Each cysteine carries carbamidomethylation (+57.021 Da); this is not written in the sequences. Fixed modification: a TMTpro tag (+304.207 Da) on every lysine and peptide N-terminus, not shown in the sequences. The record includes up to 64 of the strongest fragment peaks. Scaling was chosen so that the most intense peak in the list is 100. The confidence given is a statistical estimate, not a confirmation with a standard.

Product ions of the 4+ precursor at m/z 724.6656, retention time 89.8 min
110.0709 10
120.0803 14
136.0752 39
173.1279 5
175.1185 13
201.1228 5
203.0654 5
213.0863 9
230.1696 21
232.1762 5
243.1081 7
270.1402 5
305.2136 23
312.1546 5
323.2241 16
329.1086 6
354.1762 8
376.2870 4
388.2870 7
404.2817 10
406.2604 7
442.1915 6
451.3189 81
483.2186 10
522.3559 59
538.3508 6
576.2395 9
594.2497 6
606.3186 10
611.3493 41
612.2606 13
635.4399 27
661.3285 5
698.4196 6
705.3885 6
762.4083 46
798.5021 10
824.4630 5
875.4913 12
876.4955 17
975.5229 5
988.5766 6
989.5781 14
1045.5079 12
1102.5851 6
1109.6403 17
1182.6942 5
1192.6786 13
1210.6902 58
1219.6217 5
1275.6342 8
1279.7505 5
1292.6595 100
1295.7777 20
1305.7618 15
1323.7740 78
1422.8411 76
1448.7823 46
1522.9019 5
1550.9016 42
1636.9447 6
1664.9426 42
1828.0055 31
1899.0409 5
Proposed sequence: KEENTLVQNYAAQYIAK - 0.99
Mods: only the fixed ones
Elemental formula: C112[13C]21H214N26[15N]6O38
Monoisotopic mass: 2894.6323 Da
Mass error: +0.3 ppm
Matched intensity: 54%
Annotation: y1 451.3189, b6 1323.7740, b7 1422.8411, y2 522.3559, b5 1210.6902, b9 1664.9426, b8 1550.9016, imm Y 136.0752, b10 1828.0055, y3 635.4399, tag ion 305.2136, a6 1295.7777, b4 1109.6403, b6-18 1305.7618, b5-18 1192.6786, y4 798.5021, internal QN 243.1081, a9 1636.9447, b9-17^2+ 824.4630, a8 1522.9019, a5 1182.6942, b11 1899.0409

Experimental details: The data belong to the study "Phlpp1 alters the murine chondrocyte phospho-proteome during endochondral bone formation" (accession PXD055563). Sampled organism(s): Mus musculus. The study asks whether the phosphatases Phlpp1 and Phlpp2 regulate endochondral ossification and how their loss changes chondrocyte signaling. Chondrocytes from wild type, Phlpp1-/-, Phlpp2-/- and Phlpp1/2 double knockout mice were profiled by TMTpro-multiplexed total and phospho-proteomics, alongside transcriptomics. Sample details: material: chondrocytes; extract: total protein (unenriched); fraction: 10. The proteins underwent trypsin digestion. For these measurements the instrument was Orbitrap Fusion Lumos.